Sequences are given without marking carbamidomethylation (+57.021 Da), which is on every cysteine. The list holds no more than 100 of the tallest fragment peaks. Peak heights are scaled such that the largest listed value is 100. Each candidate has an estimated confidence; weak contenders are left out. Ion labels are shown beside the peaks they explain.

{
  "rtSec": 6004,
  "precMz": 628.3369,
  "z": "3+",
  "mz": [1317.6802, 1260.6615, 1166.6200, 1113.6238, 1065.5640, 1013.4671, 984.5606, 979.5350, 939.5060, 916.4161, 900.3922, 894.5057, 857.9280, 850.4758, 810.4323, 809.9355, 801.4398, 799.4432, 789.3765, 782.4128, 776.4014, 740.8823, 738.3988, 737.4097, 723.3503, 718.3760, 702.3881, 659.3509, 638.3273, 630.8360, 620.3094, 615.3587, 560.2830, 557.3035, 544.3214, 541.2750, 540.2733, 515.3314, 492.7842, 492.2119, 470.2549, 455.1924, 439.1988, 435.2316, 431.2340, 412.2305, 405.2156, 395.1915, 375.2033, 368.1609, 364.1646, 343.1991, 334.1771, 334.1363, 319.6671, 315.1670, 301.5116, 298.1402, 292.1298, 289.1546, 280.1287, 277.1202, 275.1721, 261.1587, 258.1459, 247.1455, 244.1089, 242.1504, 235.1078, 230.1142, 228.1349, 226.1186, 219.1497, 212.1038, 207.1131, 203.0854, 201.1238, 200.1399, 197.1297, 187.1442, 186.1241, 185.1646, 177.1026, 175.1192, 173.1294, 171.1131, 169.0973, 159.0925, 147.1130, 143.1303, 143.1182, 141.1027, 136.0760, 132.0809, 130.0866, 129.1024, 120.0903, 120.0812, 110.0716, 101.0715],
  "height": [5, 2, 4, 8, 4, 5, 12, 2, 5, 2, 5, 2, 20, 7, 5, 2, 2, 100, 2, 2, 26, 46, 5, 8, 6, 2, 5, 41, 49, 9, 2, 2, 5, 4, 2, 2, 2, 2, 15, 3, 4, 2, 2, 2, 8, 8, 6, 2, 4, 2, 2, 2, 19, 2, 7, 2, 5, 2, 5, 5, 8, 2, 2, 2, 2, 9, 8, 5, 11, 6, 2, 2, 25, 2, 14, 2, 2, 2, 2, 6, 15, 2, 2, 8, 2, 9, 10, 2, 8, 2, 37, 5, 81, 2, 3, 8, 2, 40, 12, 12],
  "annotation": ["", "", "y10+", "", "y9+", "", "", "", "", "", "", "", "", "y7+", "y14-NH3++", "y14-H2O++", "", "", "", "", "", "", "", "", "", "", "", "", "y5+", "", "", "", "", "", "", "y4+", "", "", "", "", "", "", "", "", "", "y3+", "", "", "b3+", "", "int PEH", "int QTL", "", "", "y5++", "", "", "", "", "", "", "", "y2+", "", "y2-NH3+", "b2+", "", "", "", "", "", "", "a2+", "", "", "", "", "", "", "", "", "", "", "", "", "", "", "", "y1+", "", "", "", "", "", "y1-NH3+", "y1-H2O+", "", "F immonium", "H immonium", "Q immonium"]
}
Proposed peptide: FVQTLQTSQLVPEHQK [confident]
Formula: C84H135N23O26 | Monoisotopic mass: 1881.9949 Da | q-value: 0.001 | Species: Gallus gallus | Neutral mass: 1881.989 Da | Specificity: one end was not made by the enzyme | Order not shown by the fragments: F1-V2, T4-Q6, S8-Q9, L10-V11

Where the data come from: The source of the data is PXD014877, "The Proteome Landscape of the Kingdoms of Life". Conditions of this sample: organism: Gallus gallus; fraction: high-pH fraction 7. Proteins were digested with trypsin. Instrument = Q Exactive; fragmentation = HCD.